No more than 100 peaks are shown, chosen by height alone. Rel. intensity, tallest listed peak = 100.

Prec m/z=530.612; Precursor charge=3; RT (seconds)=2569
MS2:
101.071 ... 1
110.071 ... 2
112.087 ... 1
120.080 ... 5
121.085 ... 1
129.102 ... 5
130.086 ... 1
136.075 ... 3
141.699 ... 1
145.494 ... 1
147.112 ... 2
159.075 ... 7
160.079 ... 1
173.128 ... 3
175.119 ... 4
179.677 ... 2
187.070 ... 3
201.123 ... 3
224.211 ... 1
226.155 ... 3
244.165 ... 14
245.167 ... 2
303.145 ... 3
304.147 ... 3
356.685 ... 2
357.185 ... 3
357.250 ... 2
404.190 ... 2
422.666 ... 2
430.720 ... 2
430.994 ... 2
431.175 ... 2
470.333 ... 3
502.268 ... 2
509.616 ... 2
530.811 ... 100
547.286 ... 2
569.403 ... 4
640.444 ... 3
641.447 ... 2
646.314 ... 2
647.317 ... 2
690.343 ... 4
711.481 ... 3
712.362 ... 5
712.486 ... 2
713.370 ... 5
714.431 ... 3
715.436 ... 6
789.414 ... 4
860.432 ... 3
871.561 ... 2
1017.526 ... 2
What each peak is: 244.165 -> y2, 159.075 -> a2, 129.102 -> y1-H2O, 569.403 -> y5, 470.333 -> y4, 711.481 -> y7, 640.444 -> y6, 226.155 -> y2-H2O, 187.070 -> b2, 147.112 -> y1, 712.486 -> y7 isotope, 641.447 -> y6 isotope, 357.250 -> y3, 245.167 -> y2 isotope, 431.175 -> b8-H2O++, 160.079 -> a2 isotope, 130.086 -> y1-NH3
Sequences that fit:
* DANKESSM[+15.9949]AAVLLPK	very strong
PTMs: oxidation on M8
Formula: C67H116N18O24S
Intensity explained: 23%
Cleavages seen: 8 of 14
Protein match: RED family protein (TGME49_249360, A0A125YLV9)
Organism: Toxoplasma gondii

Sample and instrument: Source organism: Toxoplasma gondii ME49. Experimental condition: strain: ME49; extract: in-gel tryptic digest. Protease for the digest: trypsin. Instrument = Orbitrap Eclipse.